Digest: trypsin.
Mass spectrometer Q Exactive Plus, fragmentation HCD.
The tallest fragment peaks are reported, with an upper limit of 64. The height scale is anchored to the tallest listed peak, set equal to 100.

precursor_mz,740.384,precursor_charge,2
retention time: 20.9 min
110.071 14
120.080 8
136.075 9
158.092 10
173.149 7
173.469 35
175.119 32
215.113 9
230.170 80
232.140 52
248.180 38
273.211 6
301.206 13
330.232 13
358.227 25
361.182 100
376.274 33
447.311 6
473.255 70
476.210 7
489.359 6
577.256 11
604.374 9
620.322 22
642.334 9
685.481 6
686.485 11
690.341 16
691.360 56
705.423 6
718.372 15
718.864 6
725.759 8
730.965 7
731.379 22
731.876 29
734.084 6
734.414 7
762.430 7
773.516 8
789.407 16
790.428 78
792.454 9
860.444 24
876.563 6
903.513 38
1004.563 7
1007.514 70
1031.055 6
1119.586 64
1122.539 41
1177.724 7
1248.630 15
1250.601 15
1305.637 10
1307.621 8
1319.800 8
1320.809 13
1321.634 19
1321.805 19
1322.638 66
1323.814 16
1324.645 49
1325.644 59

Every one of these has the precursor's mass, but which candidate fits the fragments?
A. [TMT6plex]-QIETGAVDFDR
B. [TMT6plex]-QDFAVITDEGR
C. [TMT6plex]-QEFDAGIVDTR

[TMT6plex]-QDFAVITDEGR, listed as B. Ion matches (b and y): 4 for A, 19 for B and 4 for C.

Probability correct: 99%
Labelled peaks: 120.080 [imm(F)] | 158.092 [y1-NH3+] | 175.119 [y1+] | 215.113 [y2-NH3+] | 230.170 [intact tag] | 232.140 [y2+] | 330.232 [a1+] | 358.227 [b1+] | 361.182 [y3+] | 473.255 [b2+] | 476.210 [y4+] | 577.256 [y5+] | 620.322 [b3+] | 690.341 [y6+] | 691.360 [b4+] | 731.379 [precursor-H2O++] | 731.876 [precursor-NH3++] | 762.430 [a5+] | 789.407 [y7+] | 790.428 [b5+] | 860.444 [y8+] | 903.513 [b6+] | 1004.563 [b7+] | 1007.514 [y9+] | 1119.586 [b8+] | 1122.539 [y10+] | 1248.630 [b9+]